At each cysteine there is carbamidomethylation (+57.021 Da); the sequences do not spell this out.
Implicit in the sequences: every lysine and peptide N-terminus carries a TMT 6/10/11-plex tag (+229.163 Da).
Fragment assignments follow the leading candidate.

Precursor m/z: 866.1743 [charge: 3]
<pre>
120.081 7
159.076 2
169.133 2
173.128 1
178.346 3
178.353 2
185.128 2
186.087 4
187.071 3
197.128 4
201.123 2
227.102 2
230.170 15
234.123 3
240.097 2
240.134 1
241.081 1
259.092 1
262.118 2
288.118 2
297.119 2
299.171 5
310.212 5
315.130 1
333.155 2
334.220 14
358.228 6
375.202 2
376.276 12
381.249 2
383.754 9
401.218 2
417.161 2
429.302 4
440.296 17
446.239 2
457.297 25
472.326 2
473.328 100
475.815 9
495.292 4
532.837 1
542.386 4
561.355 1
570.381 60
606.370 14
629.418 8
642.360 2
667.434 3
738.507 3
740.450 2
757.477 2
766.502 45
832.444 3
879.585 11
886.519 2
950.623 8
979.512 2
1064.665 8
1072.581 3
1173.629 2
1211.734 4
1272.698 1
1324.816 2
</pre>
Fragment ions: 376.276 is y1+ +K, 473.328 is y2+ +P, 629.418 is y4+ +GV, 757.477 is y5+ +Q, 886.519 is y6+ +E, 1072.581 is y8+ +GE, 1173.629 is y9+ +T, 1272.698 is y10+ +V, 358.228 is b2+ +GA, 457.297 is b3+ +V, 570.381 is b4+ +I, 667.434 is b5+ +P, 766.502 is b6+ +V, 879.585 is b7+ +L, 950.623 is b8+ +A, 1064.665 is b9+ +N, 1211.734 is b10+ +F, 1324.816 is b11+ +I, 740.450 is y5-NH3+, 429.302 is a3+, 542.386 is a4+, 738.507 is a6+, 159.076 is TG internal, 169.133 is PV-CO internal, 173.128 is VT-CO internal, 185.128 is LA internal, 186.087 is AN internal, 187.071 is GE internal, 197.128 is PV internal, 201.123 is VT internal, 234.123 is NF-CO internal, 241.081 is EE-H2O internal, 259.092 is EE internal, 262.118 is NF internal, 288.118 is TGE internal, 297.119 is EQG-H2O internal, 299.171 is LAN internal, 310.212 is VIP internal, 315.130 is EQG internal, 333.155 is ANF internal, 375.202 is NFI internal, 381.249 is AVIP internal, 417.161 is TGEE internal, 446.239 is LANF internal, 495.292 is PVLAN internal, 642.360 is PVLANF internal, 120.081 is imm(F), 230.170 is tag ion
Ranked matches:
1. GAVIPVLANFIVTGEEQGVPK: 99%
Modified residues: only the fixed ones
Precursor error: -1.2 ppm
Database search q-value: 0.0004
From protein: Methylmalonyl-CoA mutase, mitochondrial (MMUT, P22033)
Protein positions: 190-210
Residues the ladder does not order: G1-A2, G14-E15, G18-V19

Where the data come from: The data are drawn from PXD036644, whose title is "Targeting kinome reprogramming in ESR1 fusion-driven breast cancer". Species listed for the study: Homo sapiens and Mus musculus. Recorded for this sample: material: patient-derived xenograft tumor; clinical group: ER-positive breast cancer; fraction: 04. Cleaved with trypsin. Spectra were acquired by HCD fragmentation; the instrument was LTQ Orbitrap.